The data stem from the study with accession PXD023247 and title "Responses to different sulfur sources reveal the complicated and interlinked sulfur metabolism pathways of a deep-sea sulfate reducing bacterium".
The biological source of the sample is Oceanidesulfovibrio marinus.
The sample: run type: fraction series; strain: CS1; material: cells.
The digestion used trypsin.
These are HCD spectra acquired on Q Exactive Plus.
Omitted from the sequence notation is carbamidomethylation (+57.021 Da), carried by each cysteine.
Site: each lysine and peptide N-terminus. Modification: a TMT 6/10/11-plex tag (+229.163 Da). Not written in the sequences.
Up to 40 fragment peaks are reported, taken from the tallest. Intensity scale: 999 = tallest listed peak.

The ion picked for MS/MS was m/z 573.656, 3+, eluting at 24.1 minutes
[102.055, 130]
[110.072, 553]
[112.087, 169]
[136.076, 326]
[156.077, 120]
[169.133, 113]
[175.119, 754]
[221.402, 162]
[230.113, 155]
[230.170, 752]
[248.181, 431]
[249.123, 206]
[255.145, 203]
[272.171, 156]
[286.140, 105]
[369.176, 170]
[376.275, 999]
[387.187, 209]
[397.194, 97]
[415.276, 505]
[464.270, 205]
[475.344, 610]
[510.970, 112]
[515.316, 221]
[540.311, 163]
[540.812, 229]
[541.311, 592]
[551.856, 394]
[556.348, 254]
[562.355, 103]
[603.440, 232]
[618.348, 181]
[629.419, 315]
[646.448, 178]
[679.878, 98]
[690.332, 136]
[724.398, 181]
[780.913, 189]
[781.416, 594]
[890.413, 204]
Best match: MEAEAEISKPR
How sure: 0.99
Mods: only the fixed ones; Calculated monoisotopic mass: 1717.9439 Da; Explained intensity: 31%; Backbone bonds with an ion: 5 of 10; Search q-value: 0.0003; Species: Oceanidesulfovibrio marinus; Residues the ladder does not order: E2-E4, A5-E6, I7-K9
Identified fragments:
[102.055, 130] [imm. E]
[110.072, 553] [unassigned]
[112.087, 169] [imm. R-NH3]
[136.076, 326] [unassigned]
[156.077, 120] [unassigned]
[169.133, 113] [unassigned]
[175.119, 754] [y1]
[221.402, 162] [unassigned]
[230.113, 155] [unassigned]
[230.170, 752] [tag ion]
[248.181, 431] [unassigned]
[249.123, 206] [unassigned]
[255.145, 203] [y2-NH3]
[272.171, 156] [y2]
[286.140, 105] [unassigned]
[369.176, 170] [unassigned]
[376.275, 999] [unassigned]
[387.187, 209] [unassigned]
[397.194, 97] [unassigned]
[415.276, 505] [y5²⁺]
[464.270, 205] [unassigned]
[475.344, 610] [unassigned]
[510.970, 112] [unassigned]
[515.316, 221] [y7²⁺]
[540.311, 163] [unassigned]
[540.812, 229] [unassigned]
[541.311, 592] [unassigned]
[551.856, 394] [unassigned]
[556.348, 254] [unassigned]
[562.355, 103] [unassigned]
[603.440, 232] [unassigned]
[618.348, 181] [unassigned]
[629.419, 315] [unassigned]
[646.448, 178] [unassigned]
[679.878, 98] [y10²⁺]
[690.332, 136] [b4]
[724.398, 181] [b9²⁺]
[780.913, 189] [unassigned]
[781.416, 594] [unassigned]
[890.413, 204] [b6]